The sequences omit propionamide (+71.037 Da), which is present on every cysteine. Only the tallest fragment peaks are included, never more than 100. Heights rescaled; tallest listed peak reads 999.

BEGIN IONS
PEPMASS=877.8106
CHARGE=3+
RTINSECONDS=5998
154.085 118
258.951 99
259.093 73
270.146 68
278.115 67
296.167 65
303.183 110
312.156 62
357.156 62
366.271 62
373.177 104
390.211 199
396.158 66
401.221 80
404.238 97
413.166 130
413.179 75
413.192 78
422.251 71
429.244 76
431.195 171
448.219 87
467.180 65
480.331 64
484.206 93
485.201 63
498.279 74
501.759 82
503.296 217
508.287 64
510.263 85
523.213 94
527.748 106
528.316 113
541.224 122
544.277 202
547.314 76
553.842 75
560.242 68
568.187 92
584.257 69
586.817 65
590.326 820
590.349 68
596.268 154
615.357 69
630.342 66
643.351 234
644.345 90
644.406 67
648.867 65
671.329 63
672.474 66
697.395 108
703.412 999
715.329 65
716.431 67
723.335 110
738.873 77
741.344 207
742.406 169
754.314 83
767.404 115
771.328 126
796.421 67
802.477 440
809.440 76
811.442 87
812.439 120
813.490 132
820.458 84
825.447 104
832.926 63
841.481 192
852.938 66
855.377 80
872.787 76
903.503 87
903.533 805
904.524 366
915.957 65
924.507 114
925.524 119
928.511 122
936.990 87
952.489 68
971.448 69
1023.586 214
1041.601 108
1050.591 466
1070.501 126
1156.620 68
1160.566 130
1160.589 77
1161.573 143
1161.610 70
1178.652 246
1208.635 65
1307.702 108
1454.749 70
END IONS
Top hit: VVFGPELVSLGPEEQFTVLSLSAGR [0.99]
Chemical formula: C120H191N29O37
Theoretical neutral mass: 2630.3956 Da
Matched intensity: 48%
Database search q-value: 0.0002
Source protein: Major vault protein (MVP, Q14764)
Species: Homo sapiens
Residues the ladder does not order: V1-L7, P12-E13, A23-R25
Annotation: 259.09 = int EE, 303.18 = y3, 373.18 = y4-NH3, 390.21 = y4, 401.22 = int VFGP, 413.17 = int GPEE, 431.20 = int FGPE, 484.21 = int PEEQ, 503.30 = y5, 590.33 = y6, 703.41 = y7, 742.41 = b7, 767.40 = y14 2+, 802.48 = y8, 813.49 = a8, 841.48 = b8, 903.53 = y9, 928.51 = b9, 936.99 = y18-NH3 2+, 1023.59 = b10-H2O, 1041.60 = b10, 1050.59 = y10, 1161.61 = y11-NH3, 1178.65 = y11, 1208.64 = y23-NH3 2+, 1307.70 = y12

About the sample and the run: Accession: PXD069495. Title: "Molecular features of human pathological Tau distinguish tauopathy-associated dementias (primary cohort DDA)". Sample origin: Homo sapiens. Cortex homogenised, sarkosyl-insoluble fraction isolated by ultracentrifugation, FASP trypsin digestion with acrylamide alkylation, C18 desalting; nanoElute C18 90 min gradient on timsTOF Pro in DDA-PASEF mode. The sample: material: cerebral cortex; clinical group: Alzheimer disease; extract: sarkosyl-insoluble fraction. Cleavage enzyme: trypsin. Instrument = timsTOF Pro.